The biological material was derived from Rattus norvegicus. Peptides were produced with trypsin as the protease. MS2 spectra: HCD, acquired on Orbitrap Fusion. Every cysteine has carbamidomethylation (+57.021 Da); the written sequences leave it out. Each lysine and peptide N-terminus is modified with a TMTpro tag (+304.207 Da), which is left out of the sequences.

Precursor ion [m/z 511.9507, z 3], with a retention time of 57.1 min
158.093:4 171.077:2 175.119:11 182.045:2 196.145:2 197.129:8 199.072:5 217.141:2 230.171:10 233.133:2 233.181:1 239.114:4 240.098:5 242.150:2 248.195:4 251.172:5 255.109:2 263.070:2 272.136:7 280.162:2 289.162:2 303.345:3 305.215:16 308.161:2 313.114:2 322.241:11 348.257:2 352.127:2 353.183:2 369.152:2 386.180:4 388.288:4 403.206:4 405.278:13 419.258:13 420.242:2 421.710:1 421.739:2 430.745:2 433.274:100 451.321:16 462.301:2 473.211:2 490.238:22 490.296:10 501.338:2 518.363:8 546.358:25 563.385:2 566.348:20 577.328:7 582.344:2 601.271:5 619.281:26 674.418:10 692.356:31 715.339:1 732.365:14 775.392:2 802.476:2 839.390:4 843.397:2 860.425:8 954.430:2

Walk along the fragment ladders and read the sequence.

Precursor (3+) at m/z 511.9507: neutral mass 1532.830 Da.

y ladder from the C-terminus, baseline water + proton = 19.018:
y1 175.119: +156.101 = R
y2 289.162: +114.043 = N
y3 403.206: +114.044 = N
y4 490.238: +87.032 = S
y5 619.281: +129.043 = E
y6 732.365: +113.084 = L/I
y7 860.425: +128.060 = Q
MH+ exceeds the last y ion by 673.41, corresponding to an open gap

The b series goes from the N-terminus, and its starting value is a proton (1.007):
b1 433.274: +432.267 = Q with the terminal +304.21
b2 546.358: +113.084 = L/I
b3 674.418: +128.060 = Q
b4 802.476: +128.058 = Q

Sequence matched: QIQQLESNNR (theoretical mass 1532.823 Da). The mass differences alone cannot distinguish L from I.

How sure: 99%
Peaks accounted for:
175.119,y1
289.162,y2
403.206,y3
490.238,y4
619.281,y5
732.365,y6
860.425,y7
433.274,b1
546.358,b2
674.418,b3
802.476,b4
158.093,y1-NH3
272.136,y2-NH3
386.180,y3-NH3
473.211,y4-NH3
601.271,y5-H2O
715.339,y6-NH3
843.397,y7-NH3
421.710,y7-H2O++
405.278,a1
518.363,a2
242.150,IQ internal
305.215,intact tag